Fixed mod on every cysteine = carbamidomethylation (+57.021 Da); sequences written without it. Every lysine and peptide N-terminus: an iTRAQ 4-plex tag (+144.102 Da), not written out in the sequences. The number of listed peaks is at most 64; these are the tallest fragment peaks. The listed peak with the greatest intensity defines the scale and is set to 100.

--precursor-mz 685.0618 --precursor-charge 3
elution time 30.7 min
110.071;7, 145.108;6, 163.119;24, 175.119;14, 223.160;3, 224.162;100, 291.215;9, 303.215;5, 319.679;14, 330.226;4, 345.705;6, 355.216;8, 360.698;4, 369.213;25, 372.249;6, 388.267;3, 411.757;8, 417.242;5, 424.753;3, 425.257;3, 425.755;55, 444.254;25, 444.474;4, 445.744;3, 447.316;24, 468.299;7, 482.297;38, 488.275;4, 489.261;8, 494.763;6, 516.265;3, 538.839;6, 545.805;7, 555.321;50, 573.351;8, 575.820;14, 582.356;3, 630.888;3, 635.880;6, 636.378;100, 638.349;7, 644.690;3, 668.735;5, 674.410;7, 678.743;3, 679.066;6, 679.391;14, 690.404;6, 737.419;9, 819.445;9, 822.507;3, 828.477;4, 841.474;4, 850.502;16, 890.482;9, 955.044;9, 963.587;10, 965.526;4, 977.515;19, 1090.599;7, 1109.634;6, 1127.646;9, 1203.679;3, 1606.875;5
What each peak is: y1 +R at 175.119 | y2 +K at 447.316 | y2^2 at 224.162 | y4 +QD at 690.404 | y4^2 at 345.705 | y5 +E at 819.445 | y6 +A at 890.482 | y6^2 at 445.744 | y7 +S at 977.515 | y7^2 at 489.261 | y8 +I at 1090.599 | y8^2 at 545.805 | y9 +L at 1203.679 | y13^2 at 841.474 | b2 +AR at 372.249 | b4 +HE at 638.349 | b4^2 at 319.679 | b5 +V at 737.419 | b5^2 at 369.213 | b6 +L at 850.502 | b6^2 at 425.755 | b7 +L at 963.587 | b7^2 at 482.297 | b8^2 +I at 538.839 | b9^2 +S at 582.356 | b13 at 1606.875 | b5-NH3^2 at 360.698 | b6-NH3^2 at 417.242 | b9-H2O^2 at 573.351 | a6 at 822.507 | prec-H2O^3 at 679.066 | prec-NH3^3 at 679.391 | immonium H at 110.071 | whole tag at 145.108
Leading candidate: ARHEVLLISAEQDKR
Est. probability: 99%
Chemical formula: C83[13C]6H153N27[15N]2O26
Monoisotopic mass: 2052.1684 Da
Share of listed intensity explained: 58%
Bond coverage: 11 of 14
Taxon: Homo sapiens
Observed mass: 2052.164 Da

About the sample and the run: The sample material stems from Homo sapiens. Conditions of this sample: strain: HCT116; material: cells; health: colorectal cancer; itraq mix: metastatic clone (116, 117) vs non-metastatic parent clone (114, 115). The proteins were cleaved with trypsin. Instrument | LTQ Orbitrap Velos.